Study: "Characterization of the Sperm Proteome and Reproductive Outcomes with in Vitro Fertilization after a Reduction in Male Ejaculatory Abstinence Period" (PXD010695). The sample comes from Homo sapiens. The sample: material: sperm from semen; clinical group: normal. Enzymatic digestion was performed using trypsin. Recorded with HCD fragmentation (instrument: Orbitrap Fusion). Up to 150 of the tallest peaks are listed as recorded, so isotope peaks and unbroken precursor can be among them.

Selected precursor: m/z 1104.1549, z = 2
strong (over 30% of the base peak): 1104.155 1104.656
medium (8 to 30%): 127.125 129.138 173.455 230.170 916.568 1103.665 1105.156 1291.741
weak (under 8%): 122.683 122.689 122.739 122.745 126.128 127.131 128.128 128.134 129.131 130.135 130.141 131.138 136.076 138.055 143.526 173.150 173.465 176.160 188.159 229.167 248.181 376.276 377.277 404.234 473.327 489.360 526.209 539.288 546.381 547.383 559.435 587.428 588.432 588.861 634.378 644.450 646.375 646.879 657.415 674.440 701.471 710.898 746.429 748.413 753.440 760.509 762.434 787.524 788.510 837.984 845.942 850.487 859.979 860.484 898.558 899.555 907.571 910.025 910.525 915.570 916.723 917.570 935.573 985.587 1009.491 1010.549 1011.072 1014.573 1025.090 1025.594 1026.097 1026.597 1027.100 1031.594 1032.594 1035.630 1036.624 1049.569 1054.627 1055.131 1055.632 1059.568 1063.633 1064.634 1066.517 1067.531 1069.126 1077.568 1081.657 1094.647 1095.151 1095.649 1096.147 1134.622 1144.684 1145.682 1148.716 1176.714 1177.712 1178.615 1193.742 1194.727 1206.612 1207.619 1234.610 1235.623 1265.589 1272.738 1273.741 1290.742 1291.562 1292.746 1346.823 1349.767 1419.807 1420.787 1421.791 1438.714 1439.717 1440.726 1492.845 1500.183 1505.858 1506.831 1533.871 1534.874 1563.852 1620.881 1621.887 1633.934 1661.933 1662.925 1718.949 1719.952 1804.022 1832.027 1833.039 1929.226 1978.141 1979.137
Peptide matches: {"[+229.1629]-K[+229.1629]GGSFQLN[+0.9840]ELQGLK[+229.1629]": "99%"}
Chemical formula: C91[13C]12H170N21[15N]3O28; Calculated monoisotopic mass: 2206.2930 Da; Share of listed intensity explained: 81%; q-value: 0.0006; Organism: Homo sapiens; Measured neutral mass: 2206.295 Da
Assignments:
ion	m/z
y1	376.276
y2	489.360
y3	546.381
y4	674.440
y5	787.524
y6	916.568
y7	1031.594
y8	1144.684
y9	1272.738
y10	1419.807
y11	1506.831
y12	1563.852
y13	1620.881
b1	587.428
b2	644.450
b3	701.471
b4	788.510
b5	935.573
b6	1063.633
b7	1176.714
b7++	588.861
b8	1291.741
b8++	646.375
b9	1420.787
b9++	710.898
b10	1533.871
b11	1661.933
b12	1718.949
b12++	859.979
b13	1832.027
y4-NH3	657.415
y6-H2O	898.558
y7-NH3	1014.573
a1	559.435
a4	760.509
a5	907.571
a6	1035.630
a7	1148.716
a11	1633.934
precursor-H2O++	1095.151
precursor++	1104.155
tag ion	230.170
reporter ion	126.128
reporter ion	127.125
reporter ion	127.131
reporter ion	128.128
reporter ion	128.134
reporter ion	129.131
reporter ion	129.138
reporter ion	130.135
reporter ion	130.141
reporter ion	131.138
y1 isotope	377.277
y3 isotope	547.383
b1 isotope	588.432
b8++ isotope	646.879
b12++ isotope	860.484
y6 isotope	917.570
y7 isotope	1032.594
a6 isotope	1036.624
b6 isotope	1064.634
precursor-H2O++ isotope	1095.649
precursor-H2O++ 2nd isotope	1096.147
precursor++ isotope	1104.656
precursor++ 2nd isotope	1105.156
y8 isotope	1145.682
b7 isotope	1177.712
y9 isotope	1273.741
b8 isotope	1292.746
b9 isotope	1421.791
b10 isotope	1534.874
y13 isotope	1621.887
b11 isotope	1662.925
b12 isotope	1719.952
b13 isotope	1833.039